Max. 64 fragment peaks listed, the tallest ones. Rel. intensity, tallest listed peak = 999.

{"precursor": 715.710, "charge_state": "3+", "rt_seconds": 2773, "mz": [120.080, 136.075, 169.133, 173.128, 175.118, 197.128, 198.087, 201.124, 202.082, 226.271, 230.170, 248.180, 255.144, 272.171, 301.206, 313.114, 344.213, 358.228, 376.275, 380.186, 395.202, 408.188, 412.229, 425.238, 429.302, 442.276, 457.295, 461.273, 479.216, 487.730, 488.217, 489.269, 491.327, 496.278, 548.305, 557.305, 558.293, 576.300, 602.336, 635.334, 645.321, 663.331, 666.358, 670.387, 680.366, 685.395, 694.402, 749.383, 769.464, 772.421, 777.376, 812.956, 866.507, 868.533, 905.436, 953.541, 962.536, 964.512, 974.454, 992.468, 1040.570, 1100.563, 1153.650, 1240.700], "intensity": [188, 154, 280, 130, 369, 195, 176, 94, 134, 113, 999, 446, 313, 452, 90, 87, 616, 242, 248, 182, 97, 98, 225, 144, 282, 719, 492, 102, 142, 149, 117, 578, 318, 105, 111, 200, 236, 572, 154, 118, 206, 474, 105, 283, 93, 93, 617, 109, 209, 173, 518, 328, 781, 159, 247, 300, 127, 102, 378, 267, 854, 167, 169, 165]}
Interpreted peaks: [(169.133, "int(PV-CO)"), (173.128, "int(SI-CO)"), (175.118, "y1"), (197.128, "int(PV)"), (201.124, "int(SI)"), (202.082, "int(SN)"), (230.170, "cleaved tag"), (255.144, "y2-NH3"), (272.171, "y2"), (301.206, "b1"), (358.228, "b2"), (425.238, "int(PVLD)"), (442.276, "y4"), (461.273, "a3"), (489.269, "b3"), (496.278, "int(PVLDA)"), (548.305, "a4"), (557.305, "y5"), (558.293, "b4-H2O"), (576.300, "b4"), (635.334, "a5"), (645.321, "b5-H2O"), (663.331, "b5"), (670.387, "y6"), (749.383, "a6"), (777.376, "b6"), (866.507, "y8"), (905.436, "b7"), (953.541, "y9"), (974.454, "b8-H2O"), (992.468, "b8"), (1040.570, "y10"), (1153.650, "y11")]
Likeliest peptide: [TMT6plex]-AGMSSNQSISSPVLDAVPR (secure)
PTMs: a TMT 6/10/11-plex tag on the N-terminus; Monoisotopic mass: 2144.1099 Da; Matched intensity: 62%; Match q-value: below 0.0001; Source protein: Serine/arginine repetitive matrix protein 2 (SRRM2, Q9UQ35); Residues whose order the peaks leave open: P12-V13, A16-V17

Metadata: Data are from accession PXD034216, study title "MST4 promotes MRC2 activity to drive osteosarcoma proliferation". Source organism: Homo sapiens. Experimental condition: strain: SaOS-2; material: osteosarcoma cells; tmt mix: MST4 overexpression and empty vector control, three replicates each. Digestion protease: trypsin. Measured on Orbitrap Fusion (HCD).